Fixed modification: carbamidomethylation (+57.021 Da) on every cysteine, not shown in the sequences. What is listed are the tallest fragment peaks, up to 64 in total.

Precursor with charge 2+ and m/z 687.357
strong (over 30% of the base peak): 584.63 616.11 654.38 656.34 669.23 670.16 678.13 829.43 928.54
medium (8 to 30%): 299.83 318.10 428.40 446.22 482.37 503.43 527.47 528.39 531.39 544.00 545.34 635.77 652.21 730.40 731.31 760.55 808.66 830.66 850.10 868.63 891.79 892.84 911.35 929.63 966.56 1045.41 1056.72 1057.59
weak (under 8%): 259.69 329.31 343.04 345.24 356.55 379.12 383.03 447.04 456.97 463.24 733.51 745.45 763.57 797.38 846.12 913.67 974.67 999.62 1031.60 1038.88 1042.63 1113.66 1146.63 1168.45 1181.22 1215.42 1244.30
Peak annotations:
ion	m/z
y8	829.43
y9	928.54
prec-H2O++	678.13
y10	1056.72
b4	545.34
y10 isotope	1057.59
b3	446.22
y9 isotope	929.63
b2	318.10
b9	1042.63
b10	1113.66
Potential peptides:
1. (+42.01)-FQQVPTDALANK, 0.65
Observed mass: 1372.699 Da

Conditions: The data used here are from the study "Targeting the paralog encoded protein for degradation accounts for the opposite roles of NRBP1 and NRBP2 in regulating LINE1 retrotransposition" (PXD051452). Biological source: Homo sapiens. Recorded for this sample: strain: MCF-7; material: cells; extract: immunoprecipitate, in-gel trypsin digest. Proteins were subjected to digestion with trypsin. MS2 resolution: low (0.5 m/z tolerance).